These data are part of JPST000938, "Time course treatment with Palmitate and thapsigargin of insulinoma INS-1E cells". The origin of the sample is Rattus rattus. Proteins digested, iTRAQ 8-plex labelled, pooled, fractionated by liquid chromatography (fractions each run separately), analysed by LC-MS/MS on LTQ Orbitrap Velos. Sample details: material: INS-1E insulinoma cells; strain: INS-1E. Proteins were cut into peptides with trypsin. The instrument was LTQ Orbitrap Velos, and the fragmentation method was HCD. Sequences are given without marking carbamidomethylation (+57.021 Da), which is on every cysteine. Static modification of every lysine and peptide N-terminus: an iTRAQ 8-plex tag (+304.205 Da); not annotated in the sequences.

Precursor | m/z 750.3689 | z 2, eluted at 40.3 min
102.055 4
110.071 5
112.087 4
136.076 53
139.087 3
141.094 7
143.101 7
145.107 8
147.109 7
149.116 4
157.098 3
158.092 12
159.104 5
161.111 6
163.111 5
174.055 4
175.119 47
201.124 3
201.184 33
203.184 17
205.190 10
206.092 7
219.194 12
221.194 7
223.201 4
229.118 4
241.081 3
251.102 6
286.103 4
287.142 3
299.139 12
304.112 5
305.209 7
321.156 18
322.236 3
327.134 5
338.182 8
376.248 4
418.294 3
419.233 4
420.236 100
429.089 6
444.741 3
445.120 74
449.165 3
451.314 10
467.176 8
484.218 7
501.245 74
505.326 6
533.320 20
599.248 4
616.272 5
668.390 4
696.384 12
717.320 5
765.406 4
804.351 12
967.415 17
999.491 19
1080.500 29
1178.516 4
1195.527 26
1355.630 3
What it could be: {"DIYSTDYYR": 0.99}
Molecular formula: C61[13C]7H98N15[15N]O22 | Calculated mass: 1498.7247 Da | Explained intensity: 61% | Bonds covered: 8 of 8 | Stretches of unproven order: none
Explained peaks: 420.236 (b1), 501.245 (y3), 136.076 (immonium Y), 175.119 (y1), 1080.500 (y8), 533.320 (b2), 999.491 (b6), 321.156 (y2-NH3), 967.415 (y7), 158.092 (y1-NH3), 804.351 (y6), 299.139 (int. YY-CO), 696.384 (b3), 338.182 (y2), 467.176 (int. YSTD), 305.209 (whole tag), 505.326 (a2), 251.102 (int. YS), 327.134 (int. YY), 616.272 (y4), 304.112 (int. STD), 717.320 (y5), 765.406 (b4-H2O), 112.087 (immonium R-NH3), 599.248 (y4-NH3), 286.103 (int. STD-H2O), 668.390 (a3)